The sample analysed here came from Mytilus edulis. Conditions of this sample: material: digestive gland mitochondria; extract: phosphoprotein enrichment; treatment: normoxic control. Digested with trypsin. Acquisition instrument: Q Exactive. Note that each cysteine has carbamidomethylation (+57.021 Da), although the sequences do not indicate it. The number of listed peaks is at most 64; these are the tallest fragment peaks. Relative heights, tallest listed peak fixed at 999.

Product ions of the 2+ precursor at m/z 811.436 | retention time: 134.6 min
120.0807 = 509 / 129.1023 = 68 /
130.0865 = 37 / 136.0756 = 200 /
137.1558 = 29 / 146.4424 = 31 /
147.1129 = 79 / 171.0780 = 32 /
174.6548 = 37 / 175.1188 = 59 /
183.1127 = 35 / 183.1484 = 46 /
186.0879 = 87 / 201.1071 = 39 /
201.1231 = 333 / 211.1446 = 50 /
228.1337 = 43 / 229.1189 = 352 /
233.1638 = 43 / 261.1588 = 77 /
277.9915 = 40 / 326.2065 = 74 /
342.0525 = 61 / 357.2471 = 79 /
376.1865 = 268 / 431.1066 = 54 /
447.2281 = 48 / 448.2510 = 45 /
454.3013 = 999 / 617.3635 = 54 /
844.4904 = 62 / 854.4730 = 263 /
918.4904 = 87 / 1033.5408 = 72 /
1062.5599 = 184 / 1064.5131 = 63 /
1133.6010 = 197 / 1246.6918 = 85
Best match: DLFLASMQVYPPIK, 99%
Share of listed intensity explained: 77%; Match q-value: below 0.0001; Protein: ARRB (MEDL_37092, A0A8S3SZS6); Location: 90-103; Species: Mytilus edulis; Observed mass: 1620.857 Da; Stretches of unproven order: D1-L2, S6-M7, Q8-V9, P12-I13
What each peak is: 120.0807 immonium F | 129.1023 y1-18 | 130.0865 y1-17 | 136.0756 immonium Y | 147.1129 y1 | 183.1484 int PI-28 | 201.1231 a2 | 211.1446 int PI | 228.1337 int QV | 229.1189 b2 | 233.1638 int LF-28 | 261.1588 int LF | 357.2471 y3 | 376.1865 b3 | 454.3013 y4 | 617.3635 y5 | 844.4904 y7 | 1062.5599 y9 | 1133.6010 y10 | 1246.6918 y11